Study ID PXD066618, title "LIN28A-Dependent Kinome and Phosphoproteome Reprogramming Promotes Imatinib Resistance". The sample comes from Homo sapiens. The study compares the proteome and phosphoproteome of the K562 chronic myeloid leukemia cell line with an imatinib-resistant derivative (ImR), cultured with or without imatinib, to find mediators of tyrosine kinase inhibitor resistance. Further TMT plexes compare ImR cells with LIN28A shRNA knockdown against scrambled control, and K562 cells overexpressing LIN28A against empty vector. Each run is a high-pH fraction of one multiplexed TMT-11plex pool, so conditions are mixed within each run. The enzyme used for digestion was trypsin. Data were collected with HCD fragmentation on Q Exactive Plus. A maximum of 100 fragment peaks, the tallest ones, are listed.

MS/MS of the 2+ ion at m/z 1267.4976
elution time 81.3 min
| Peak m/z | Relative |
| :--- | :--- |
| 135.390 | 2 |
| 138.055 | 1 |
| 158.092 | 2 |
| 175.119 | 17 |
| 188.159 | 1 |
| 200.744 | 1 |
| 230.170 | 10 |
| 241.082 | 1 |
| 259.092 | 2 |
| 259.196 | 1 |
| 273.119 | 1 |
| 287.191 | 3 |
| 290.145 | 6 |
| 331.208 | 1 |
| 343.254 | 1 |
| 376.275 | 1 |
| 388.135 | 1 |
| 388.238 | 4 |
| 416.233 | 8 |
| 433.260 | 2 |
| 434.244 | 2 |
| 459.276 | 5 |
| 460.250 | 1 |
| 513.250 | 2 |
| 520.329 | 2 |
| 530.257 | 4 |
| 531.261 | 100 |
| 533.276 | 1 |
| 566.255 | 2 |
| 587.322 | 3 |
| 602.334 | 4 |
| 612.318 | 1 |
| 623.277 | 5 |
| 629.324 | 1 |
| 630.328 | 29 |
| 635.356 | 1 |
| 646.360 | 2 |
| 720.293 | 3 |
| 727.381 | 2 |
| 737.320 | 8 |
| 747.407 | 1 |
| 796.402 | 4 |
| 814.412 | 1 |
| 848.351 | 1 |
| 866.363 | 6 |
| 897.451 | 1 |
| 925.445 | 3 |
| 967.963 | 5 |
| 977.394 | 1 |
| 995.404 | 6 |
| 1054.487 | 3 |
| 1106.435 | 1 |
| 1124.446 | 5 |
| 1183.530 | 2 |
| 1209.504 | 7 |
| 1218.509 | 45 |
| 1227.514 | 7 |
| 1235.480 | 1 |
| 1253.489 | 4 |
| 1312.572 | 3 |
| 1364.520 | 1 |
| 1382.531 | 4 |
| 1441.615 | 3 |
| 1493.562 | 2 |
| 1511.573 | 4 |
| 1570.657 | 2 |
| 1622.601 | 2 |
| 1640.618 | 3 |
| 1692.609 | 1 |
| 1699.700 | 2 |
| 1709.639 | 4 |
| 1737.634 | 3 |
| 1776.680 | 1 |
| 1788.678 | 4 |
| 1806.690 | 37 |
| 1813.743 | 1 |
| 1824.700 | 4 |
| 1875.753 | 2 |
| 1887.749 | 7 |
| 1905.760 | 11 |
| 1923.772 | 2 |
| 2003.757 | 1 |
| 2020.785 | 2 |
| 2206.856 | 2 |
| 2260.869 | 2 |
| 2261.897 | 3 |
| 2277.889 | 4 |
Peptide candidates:
- [TMT6plex]-GEDVPS[Phospho]EEEEEEENGFEDR | 99%
PTMs: a TMT 6/10/11-plex tag on the N-terminus and phosphorylation on S6; Formula: C97[13C]4H150N24[15N]O49P; Calculated mass: 2532.9856 Da; Precursor mass error: -2.0 ppm; Intensity explained: 81%; Bond coverage: 17 of 18; Protein match: RNA-binding protein NOB1 (NOB1, Q9ULX3); Position in protein: 179-197; Species: Homo sapiens; Observed mass: 2532.981 Da; Order not fixed by the main ion series: F16-E17
Fragment ions: 158.09 is y1-NH3 | 175.12 is y1 | 230.17 is tag ion | 241.08 is int(EE-H2O) | 259.09 is int(EE) | 259.20 is a1 | 273.12 is y2-NH3 | 287.19 is b1 | 290.15 is y2 | 388.14 is int(EEE) | 388.24 is a2 | 416.23 is b2 | 513.25 is b3-H2O | 531.26 is b3 | 566.26 is y4 | 602.33 is a4 | 612.32 is b4-H2O | 623.28 is y5 | 630.33 is b4 | 720.29 is y6-NH3 | 727.38 is b5 | 737.32 is y6 | 796.40 is b6-H3PO4 | 848.35 is y7-H2O | 866.36 is y7 | 925.45 is b7-H3PO4 | 977.39 is y8-H2O | 995.40 is y8 | 1054.49 is b8-H3PO4 | 1106.44 is y9-H2O | 1124.45 is y9 | 1183.53 is b9-H3PO4 | 1218.51 is prec-H3PO4^2+ | 1235.48 is y10-H2O | 1253.49 is y10 | 1312.57 is b10-H3PO4 | 1364.52 is y11-H2O | 1382.53 is y11 | 1441.62 is b11-H3PO4 | 1493.56 is y12-H2O | 1511.57 is y12 | 1570.66 is b12-H3PO4 | 1622.60 is y13-H2O | 1640.62 is y13 | 1699.70 is b13-H3PO4 | 1709.64 is y14-H3PO4 | 1806.69 is y15-H3PO4 | 1813.74 is b14-H3PO4 | 1905.76 is y16-H3PO4 | 2020.79 is y17-H3PO4 | 2261.90 is b18-H3PO4